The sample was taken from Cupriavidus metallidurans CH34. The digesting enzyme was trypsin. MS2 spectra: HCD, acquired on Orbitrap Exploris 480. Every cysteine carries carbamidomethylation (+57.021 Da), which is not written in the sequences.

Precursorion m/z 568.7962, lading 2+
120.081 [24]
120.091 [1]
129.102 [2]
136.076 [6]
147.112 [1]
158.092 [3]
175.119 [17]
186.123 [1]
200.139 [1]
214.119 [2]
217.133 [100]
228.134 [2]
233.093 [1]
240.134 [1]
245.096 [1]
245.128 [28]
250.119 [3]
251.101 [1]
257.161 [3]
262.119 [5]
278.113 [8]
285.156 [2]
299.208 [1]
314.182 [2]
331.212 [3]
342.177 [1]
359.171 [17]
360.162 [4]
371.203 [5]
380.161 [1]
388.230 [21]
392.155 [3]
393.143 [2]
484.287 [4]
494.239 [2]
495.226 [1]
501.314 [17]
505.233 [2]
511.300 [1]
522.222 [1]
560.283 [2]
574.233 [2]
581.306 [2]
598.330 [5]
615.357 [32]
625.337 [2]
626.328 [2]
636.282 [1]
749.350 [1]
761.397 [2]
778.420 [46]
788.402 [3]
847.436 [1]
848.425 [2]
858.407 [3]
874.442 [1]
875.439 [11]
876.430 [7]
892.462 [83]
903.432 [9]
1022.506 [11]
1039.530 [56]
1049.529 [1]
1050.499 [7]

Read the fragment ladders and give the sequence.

The precursor sits at m/z 568.7962 with charge 2+, so the neutral mass is 1135.578 Da.

In the y series, reading runs from the C-terminus and begins at water plus a proton (19.018):
y1 175.119: +156.101 = R
y? 331.212: +156.093 = a gap that may be R, or G + V (this step gives no order)
y? 388.230: +57.018 = G
y? 501.314: +113.084 = L/I
y? 615.357: +114.043 = N
y? 778.420: +163.063 = Y
y? 892.462: +114.042 = N
y? 1039.530: +147.068 = F
Interval from the last y ion to the full peptide (MH+): 97.06 = P

Reading from the N-terminal end, the b series starts at a proton (1.007):
b2 245.128: +244.121 = a gap that may be F + P, or L/I + M (this step gives no order)
b3 359.171: +114.043 = N
b5 636.282: +277.111 = a gap that may be N + Y (this step gives no order)

Together the steps give PFNYNLG[156.093]R, with each open stretch written as its mass. Mass does not tell L from I, so L stands for either.

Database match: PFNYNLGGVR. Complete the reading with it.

The gap of 156.093 is GV, calculated 156.090.
Peptide mass: 1135.577 Da (calculated).

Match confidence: 99%
Matched peaks: 217.13 -> a2; 892.46 -> y8; 1039.53 -> y9; 778.42 -> y7; 615.36 -> y6; 245.13 -> b2; 120.08 -> immonium F; 388.23 -> y4; 359.17 -> b3; 175.12 -> y1; 501.31 -> y5; 1022.51 -> y9-NH3; 875.44 -> y8-NH3; 278.11 -> int NY; 136.08 -> immonium Y; 262.12 -> int FN; 598.33 -> y6-NH3; 371.20 -> y4-NH3; 484.29 -> y5-NH3; 250.12 -> int NY-CO; 158.09 -> y1-NH3; 331.21 -> y3; 392.16 -> int NYN; 257.16 -> y2-NH3; 285.16 -> int NLG; 761.40 -> y7-NH3; 228.13 -> int NL; 214.12 -> int GGV; 314.18 -> y3-NH3; 560.28 -> prec-NH3²⁺; 342.18 -> int NLGG; 200.14 -> int NL-CO; 636.28 -> b5